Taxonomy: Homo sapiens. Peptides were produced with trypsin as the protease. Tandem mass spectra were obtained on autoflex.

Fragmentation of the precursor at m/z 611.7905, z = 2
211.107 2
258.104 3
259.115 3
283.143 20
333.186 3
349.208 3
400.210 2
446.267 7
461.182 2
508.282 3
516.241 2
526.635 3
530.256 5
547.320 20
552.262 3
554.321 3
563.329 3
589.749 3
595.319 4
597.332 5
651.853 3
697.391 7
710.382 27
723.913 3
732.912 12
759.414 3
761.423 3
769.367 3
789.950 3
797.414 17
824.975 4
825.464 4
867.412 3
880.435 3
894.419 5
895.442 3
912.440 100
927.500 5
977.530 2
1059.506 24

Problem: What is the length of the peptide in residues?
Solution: The peptide is 10 residues long.

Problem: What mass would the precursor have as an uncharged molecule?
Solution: 1221.566 Da, from (m/z − 1.00728) × 2.

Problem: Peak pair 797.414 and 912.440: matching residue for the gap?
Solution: The two peaks differ by 115.026; this matches asparagine (N) with deamidation, residue mass 115.027.

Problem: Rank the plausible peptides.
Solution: YFN[Deamidated]SYTLTGR (very strong)

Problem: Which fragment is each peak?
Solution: 333.186 (y3+), 446.267 (y4+), 547.320 (y5+), 710.382 (y6+), 797.414 (y7+), 912.440 (y8+), 1059.506 (y9+), 530.256 (y9++), 894.419 (y8-H2O+), 283.143 (a2+)

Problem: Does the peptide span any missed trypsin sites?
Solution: No missed cleavages.

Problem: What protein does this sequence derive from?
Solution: ATP synthase F(0) complex subunit k, mitochondrial (ATP5MK, Q96IX5), residues 18 to 27.

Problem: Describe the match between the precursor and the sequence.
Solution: The calculated m/z is 611.7906, so the error is -0.1 ppm.

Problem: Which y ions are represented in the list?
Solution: y3, y4, y5, y6, y7, y8 and y9.